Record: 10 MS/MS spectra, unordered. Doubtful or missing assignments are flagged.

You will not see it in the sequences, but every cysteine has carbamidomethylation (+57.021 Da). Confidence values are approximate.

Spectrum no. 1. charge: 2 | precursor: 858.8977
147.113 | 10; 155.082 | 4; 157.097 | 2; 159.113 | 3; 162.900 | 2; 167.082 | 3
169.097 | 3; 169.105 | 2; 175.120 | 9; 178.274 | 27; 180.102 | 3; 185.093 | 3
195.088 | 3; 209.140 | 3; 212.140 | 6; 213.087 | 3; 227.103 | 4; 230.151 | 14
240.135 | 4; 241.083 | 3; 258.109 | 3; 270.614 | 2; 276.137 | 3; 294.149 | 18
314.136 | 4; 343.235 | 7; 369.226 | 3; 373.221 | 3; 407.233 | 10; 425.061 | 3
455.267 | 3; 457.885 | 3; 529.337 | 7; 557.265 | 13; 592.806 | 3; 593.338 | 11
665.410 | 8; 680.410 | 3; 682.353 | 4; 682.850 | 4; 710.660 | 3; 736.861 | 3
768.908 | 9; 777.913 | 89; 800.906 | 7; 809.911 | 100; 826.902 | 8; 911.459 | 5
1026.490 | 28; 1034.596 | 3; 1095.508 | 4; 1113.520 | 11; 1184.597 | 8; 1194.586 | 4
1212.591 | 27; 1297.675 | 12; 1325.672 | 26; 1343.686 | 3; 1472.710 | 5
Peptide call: S[Phospho]VSQERLEDSVLM[Oxidation]K - highly likely; SVS[Phospho]QERLEDSVLM[Oxidation]K - less likely
Share of listed intensity explained: 55%
Fragment assignments (first sequence): y1 147.113 | y2 294.149 | y3 407.233 | y5 593.338 | y11^2 682.353 | y2-CH4SO 230.151 | y2-H2O 276.137 | y3-CH4SO 343.235 | y5-CH4SO 529.337 | b2-H3PO4 169.097 | b8-H3PO4 911.459 | b9-H3PO4 1026.490 | b10-H3PO4 1113.520 | b10-H3PO4^2 557.265 | b11-H3PO4 1212.591 | b12-H3PO4 1325.672 | b13-H3PO4 1472.710 | b13-H3PO4^2 736.861 | parent-H3PO4^2 809.911 | parent-CH4SO^2 826.902 | int QE 258.109 | y11^2 iso1 682.850

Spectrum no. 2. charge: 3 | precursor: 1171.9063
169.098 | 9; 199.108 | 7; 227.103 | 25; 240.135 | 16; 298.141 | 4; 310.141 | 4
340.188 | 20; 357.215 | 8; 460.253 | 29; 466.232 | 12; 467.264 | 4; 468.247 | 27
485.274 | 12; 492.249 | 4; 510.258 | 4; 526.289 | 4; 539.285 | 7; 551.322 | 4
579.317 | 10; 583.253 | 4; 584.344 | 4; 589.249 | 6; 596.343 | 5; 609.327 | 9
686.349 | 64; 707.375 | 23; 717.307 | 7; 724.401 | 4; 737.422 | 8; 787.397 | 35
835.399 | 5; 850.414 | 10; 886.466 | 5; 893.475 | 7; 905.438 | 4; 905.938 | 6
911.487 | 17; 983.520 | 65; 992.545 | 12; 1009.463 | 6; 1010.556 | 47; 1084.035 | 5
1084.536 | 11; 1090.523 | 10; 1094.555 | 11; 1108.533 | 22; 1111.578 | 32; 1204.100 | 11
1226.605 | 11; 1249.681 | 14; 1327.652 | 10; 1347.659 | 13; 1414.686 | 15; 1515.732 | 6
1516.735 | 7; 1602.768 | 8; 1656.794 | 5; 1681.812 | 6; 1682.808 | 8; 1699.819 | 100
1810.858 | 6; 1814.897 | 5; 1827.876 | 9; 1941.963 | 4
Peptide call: S[Phospho]SVKTPETVVPAAPELQPSTSTDQPVTPEPTSR - about even; SSVKT[Phospho]PETVVPAAPELQPSTSTDQPVTPEPTSR - less likely; SS[Phospho]VKTPETVVPAAPELQPSTSTDQPVTPEPTSR - less likely
Fragment assignments (first sequence): y4 460.253 | y6 686.349 | y7 787.397 | y8 886.466 | y9 983.520 | y10 1111.578 | y11 1226.605 | y12 1327.652 | y13 1414.686 | y14 1515.732 | y15 1602.768 | y16 1699.819 | y16^2 850.414 | y17 1827.876 | y20^2 1084.035 | b5 583.253 | b9 1009.463 | b10 1108.533 | b13 1347.659 | b17 1814.897 | y10-NH3 1094.555 | y16-H2O 1681.812 | y17-NH3 1810.858 | y17-H2O^2 905.438 | b5-H3PO4 485.274 | b9-H3PO4 911.487 | b10-H3PO4 1010.556 | b10-H2O 1090.523 | b13-H3PO4 1249.681 | int PA 169.098 | int TP 199.108 | int PE 227.103 | int PAA 240.135 | int APE 298.141 | int PEL 340.188 | int PAAPE 466.232 | int PELQ 468.247 | int PETVV 526.289 | int PAAPEL 579.317 | int PSTSTD 589.249 | y17-H2O^2 iso1 905.938 | y20^2 iso1 1084.536 | y14 iso1 1516.735 | y16-H2O iso1 1682.808

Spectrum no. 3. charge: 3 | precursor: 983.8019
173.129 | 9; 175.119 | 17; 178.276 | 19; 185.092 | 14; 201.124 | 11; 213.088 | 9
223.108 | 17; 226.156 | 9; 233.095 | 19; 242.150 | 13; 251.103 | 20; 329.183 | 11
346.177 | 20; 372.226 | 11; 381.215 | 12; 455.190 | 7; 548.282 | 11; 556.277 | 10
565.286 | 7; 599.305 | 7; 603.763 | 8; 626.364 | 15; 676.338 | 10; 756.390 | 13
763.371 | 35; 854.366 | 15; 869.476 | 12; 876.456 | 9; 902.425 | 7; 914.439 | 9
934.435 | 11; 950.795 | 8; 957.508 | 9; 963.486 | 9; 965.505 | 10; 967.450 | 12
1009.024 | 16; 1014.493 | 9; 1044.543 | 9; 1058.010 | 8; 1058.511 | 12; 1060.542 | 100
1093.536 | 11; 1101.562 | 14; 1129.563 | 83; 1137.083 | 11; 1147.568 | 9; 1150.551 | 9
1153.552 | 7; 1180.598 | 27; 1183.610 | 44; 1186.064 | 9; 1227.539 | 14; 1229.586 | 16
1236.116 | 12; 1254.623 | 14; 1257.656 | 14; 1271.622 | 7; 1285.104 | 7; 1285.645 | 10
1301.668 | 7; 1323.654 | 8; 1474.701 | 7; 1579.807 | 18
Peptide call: YSLQSANASSLSSGQLKS[Phospho]PSLSQSQASR - almost certain
Share of listed intensity explained: 65%
Fragment assignments: y1 175.119 | y5 548.282 | y6 676.338 | y7 763.371 | y8 876.456 | y9 963.486 | y10 1060.542 | y11 1227.539 | y17^2 914.439 | y19^2 1014.493 | y20^2 1058.010 | y21^2 1093.536 | y22^2 1150.551 | y23^2 1186.064 | y24^2 1229.586 | b2 251.103 | y11-H3PO4 1129.563 | y11-H3PO4^2 565.286 | y12-H3PO4 1257.656 | y19-H3PO4^2 965.505 | y20-H3PO4^2 1009.024 | y21-H3PO4^2 1044.543 | y22-H3PO4^2 1101.562 | y23-H3PO4^2 1137.083 | y24-H3PO4^2 1180.598 | y25-NH3^2 1285.104 | b2-H2O 233.095 | b3-H2O 346.177 | a2 223.108 | int SL-CO 173.129 | int PS 185.092 | int SL 201.124 | int LQ 242.150 | int SLQ 329.183 | y20^2 iso1 1058.511

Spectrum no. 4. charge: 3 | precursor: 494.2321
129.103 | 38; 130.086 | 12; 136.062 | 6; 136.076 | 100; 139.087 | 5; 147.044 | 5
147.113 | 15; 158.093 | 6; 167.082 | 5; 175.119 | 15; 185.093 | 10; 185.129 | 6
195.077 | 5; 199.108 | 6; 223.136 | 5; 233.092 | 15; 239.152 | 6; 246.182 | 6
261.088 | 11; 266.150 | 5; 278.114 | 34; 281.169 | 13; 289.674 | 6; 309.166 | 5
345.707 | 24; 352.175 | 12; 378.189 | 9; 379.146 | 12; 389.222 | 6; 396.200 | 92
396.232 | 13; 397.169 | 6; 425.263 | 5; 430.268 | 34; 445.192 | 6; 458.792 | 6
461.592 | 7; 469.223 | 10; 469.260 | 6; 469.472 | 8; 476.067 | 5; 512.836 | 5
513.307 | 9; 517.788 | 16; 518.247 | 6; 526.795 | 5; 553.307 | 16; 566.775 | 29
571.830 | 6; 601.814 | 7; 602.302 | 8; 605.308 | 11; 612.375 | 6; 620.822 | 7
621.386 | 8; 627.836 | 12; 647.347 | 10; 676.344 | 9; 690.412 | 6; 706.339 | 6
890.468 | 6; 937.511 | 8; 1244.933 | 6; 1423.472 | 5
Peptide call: YNAPTSHVT[Phospho]PSVK - highly likely
Share of listed intensity explained: 47%
Fragment assignments: y1 147.113 | y2 246.182 | y4 430.268 | y9^2 518.247 | y10^2 566.775 | y10^3 378.189 | b2 278.114 | y1-H2O 129.103 | y1-NH3 130.086 | y5-H3PO4 513.307 | y6-H3PO4 612.375 | y9-H3PO4 937.511 | y9-H3PO4^2 469.260 | y10-H3PO4^2 517.788 | y11-H3PO4^2 553.307 | b2-NH3 261.088 | int PS-H2O 167.082 | int PS 185.093 | int PT 199.108 | Y immonium 136.076

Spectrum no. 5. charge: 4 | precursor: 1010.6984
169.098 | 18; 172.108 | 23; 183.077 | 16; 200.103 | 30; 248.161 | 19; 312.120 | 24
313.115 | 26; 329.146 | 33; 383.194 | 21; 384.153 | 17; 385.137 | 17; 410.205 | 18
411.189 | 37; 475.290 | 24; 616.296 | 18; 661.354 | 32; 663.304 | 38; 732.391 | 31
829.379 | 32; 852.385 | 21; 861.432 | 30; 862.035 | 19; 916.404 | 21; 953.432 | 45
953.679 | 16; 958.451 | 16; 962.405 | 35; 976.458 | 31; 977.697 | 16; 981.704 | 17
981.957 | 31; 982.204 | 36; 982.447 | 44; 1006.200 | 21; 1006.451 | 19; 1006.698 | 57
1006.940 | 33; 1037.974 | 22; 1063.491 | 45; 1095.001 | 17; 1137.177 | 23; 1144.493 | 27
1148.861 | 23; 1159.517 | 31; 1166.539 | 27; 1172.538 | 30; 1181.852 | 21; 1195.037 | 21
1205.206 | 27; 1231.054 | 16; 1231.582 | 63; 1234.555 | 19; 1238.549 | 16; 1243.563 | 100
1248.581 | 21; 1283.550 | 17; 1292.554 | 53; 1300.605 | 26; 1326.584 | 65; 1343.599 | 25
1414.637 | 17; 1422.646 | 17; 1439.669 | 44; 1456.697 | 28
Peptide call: unassigned

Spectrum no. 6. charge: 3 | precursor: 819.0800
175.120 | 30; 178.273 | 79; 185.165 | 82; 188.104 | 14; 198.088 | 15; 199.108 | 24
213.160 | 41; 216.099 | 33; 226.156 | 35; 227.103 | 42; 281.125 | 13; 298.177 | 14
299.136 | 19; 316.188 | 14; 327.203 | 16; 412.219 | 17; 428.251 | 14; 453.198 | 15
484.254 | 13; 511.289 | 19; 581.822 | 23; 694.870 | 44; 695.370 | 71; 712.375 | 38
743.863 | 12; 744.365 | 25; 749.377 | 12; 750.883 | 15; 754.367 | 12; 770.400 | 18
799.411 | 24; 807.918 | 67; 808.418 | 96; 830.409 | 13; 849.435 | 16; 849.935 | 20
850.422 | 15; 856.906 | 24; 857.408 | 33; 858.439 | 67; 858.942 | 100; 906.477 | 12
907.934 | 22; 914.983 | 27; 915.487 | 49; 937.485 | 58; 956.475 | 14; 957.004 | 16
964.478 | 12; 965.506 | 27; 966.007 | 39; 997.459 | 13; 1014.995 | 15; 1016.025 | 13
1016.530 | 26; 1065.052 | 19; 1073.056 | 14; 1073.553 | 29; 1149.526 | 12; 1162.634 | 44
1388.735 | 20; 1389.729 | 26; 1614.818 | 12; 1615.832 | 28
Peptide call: LVNTTITPEPEPKPQPNS[Phospho]REK - almost certain
Share of listed intensity explained: 64%
Fragment assignments: y12^2 743.863 | y14^2 856.906 | b2 213.160 | b3 327.203 | b4 428.251 | y6-H3PO4 712.375 | y8-H3PO4 937.485 | y10-H3PO4 1162.634 | y10-H3PO4^2 581.822 | y12-H3PO4 1388.735 | y12-H3PO4^2 694.870 | y14-H3PO4 1614.818 | y14-H3PO4^2 807.918 | y15-H3PO4^2 858.439 | y16-H3PO4^2 914.983 | y17-H3PO4^2 965.506 | y18-H3PO4^2 1016.025 | y19-H3PO4^2 1073.056 | b5-H2O 511.289 | a2 185.165 | int TTI-H2O 298.177 | int TTI 316.188 | int PEPE 453.198 | y12-H3PO4^2 iso1 695.370 | y14-H3PO4^2 iso1 808.418 | y14^2 iso1 857.408 | y15-H3PO4^2 iso1 858.942 | y16-H3PO4^2 iso1 915.487 | y17-H3PO4^2 iso1 966.007 | y18-H3PO4^2 iso1 1016.530 | y19-H3PO4^2 iso1 1073.553 | y12-H3PO4 iso1 1389.729

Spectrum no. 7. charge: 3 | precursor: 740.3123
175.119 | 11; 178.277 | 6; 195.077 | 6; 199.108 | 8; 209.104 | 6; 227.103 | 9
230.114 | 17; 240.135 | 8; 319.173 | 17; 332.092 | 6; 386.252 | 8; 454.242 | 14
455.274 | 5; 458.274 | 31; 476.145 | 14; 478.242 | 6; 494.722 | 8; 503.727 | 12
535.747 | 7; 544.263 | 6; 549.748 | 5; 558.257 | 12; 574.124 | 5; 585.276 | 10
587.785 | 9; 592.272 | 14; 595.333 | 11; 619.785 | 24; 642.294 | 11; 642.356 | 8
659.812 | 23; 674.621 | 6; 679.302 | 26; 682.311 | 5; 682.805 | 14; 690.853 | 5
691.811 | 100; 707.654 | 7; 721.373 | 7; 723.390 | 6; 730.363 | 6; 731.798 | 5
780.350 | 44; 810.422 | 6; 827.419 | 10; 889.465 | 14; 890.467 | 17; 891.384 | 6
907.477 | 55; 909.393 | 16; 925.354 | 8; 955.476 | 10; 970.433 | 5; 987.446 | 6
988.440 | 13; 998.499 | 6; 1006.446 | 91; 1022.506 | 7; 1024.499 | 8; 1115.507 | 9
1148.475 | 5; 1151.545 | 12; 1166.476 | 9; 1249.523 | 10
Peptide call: RTKS[Phospho]WGEQCPETSGTDSGR - highly likely; RT[Phospho]KSWGEQCPETSGTDSGR - less likely
Share of listed intensity explained: 39%
Fragment assignments (first sequence): y1 175.119 | y3 319.173 | y6 592.272 | y7 679.302 | y8 780.350 | y9 909.393 | y10 1006.446 | y10^2 503.727 | y11 1166.476 | b3 386.252 | y9-H2O 891.384 | y10-H2O 988.440 | y10-H2O^2 494.722 | y11-H2O 1148.475 | y14-H2O^2 731.798 | b4-H3PO4 455.274 | b7-H3PO4 827.419 | b8-H3PO4 955.476 | b8-H3PO4^2 478.242 | b9-H3PO4 1115.507 | b9-H3PO4^2 558.257 | parent-H3PO4^3 707.654

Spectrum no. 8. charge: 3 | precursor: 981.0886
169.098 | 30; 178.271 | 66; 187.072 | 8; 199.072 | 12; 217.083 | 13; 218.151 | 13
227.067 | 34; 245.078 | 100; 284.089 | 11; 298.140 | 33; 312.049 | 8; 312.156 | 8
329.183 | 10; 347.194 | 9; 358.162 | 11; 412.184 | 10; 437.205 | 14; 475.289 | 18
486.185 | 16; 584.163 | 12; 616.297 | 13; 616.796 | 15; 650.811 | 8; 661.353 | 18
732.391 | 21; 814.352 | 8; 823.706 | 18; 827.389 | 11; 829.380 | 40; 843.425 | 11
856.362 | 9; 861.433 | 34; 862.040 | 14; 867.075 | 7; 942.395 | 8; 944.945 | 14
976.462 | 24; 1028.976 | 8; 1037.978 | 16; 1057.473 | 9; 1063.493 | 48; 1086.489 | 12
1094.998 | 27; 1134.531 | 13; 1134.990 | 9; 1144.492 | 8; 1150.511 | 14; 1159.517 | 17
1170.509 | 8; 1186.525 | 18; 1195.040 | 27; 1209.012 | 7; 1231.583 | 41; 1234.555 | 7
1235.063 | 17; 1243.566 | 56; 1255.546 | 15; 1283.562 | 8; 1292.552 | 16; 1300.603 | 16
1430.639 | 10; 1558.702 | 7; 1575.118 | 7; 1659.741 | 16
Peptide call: EDLPAENGETKTEES[Phospho]PASDEAGEKEAK - almost certain
Share of listed intensity explained: 67%
Fragment assignments: y2 218.151 | y3 347.194 | y4 475.289 | y6 661.353 | y7 732.391 | y8 861.433 | y9 976.462 | y10 1063.493 | y11 1134.531 | y12 1231.583 | y12^2 616.297 | y24^2 1292.552 | y24^3 862.040 | b2 245.078 | b3 358.162 | y3-H2O 329.183 | y8-H2O 843.425 | y13-H3PO4 1300.603 | y13-H3PO4^2 650.811 | y15-H3PO4 1558.702 | y16-H3PO4 1659.741 | y18-H3PO4^2 944.945 | y20-H3PO4^2 1037.978 | y21-H3PO4^2 1094.998 | y21-H2O^2 1134.990 | y22-H3PO4^2 1159.517 | y23-H3PO4^2 1195.040 | y24-H3PO4^2 1243.566 | b2-H2O 227.067 | b4-H2O 437.205 | a2 217.083 | int PA 169.098 | int GE 187.072 | int PAE 298.140 | int PAEN 412.184 | y12^2 iso1 616.796

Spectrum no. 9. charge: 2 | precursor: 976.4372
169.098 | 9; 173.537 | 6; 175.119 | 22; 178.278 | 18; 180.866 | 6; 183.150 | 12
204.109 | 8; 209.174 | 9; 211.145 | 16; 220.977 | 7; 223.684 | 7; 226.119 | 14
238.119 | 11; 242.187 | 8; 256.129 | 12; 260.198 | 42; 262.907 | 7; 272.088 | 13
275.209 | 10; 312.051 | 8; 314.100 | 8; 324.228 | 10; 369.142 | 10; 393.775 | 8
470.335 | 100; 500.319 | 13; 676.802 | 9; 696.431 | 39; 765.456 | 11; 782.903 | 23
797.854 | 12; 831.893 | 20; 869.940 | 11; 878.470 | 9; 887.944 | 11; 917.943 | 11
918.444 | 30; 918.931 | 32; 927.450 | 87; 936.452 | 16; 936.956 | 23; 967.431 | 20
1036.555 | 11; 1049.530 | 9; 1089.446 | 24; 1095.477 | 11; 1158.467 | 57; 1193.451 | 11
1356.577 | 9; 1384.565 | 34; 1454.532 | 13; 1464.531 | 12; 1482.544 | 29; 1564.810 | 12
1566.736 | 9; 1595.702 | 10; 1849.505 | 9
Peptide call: unidentified

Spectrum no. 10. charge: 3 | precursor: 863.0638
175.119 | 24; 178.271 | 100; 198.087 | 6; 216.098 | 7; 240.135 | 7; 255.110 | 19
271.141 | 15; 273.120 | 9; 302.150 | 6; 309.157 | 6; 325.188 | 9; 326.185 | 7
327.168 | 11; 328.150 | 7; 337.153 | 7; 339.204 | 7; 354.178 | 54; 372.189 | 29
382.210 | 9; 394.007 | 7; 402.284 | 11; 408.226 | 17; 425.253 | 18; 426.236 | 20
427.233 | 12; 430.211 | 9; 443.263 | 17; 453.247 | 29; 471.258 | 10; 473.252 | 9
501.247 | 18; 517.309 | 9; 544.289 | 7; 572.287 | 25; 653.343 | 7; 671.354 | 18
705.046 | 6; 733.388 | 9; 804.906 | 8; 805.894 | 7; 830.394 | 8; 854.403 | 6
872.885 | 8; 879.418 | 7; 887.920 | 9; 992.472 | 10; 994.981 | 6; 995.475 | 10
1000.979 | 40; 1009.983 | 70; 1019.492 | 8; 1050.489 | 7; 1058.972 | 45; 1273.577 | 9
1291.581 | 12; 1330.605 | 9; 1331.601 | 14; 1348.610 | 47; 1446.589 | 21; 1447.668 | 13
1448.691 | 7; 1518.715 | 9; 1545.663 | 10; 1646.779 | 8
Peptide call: no reliable match

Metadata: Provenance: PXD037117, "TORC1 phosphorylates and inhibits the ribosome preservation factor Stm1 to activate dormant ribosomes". The study covers Saccharomyces cerevisiae and Homo sapiens. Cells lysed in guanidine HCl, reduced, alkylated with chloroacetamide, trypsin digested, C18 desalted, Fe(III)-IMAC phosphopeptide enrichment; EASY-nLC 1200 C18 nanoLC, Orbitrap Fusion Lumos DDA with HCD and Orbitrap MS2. Source instrument: Orbitrap Fusion Lumos.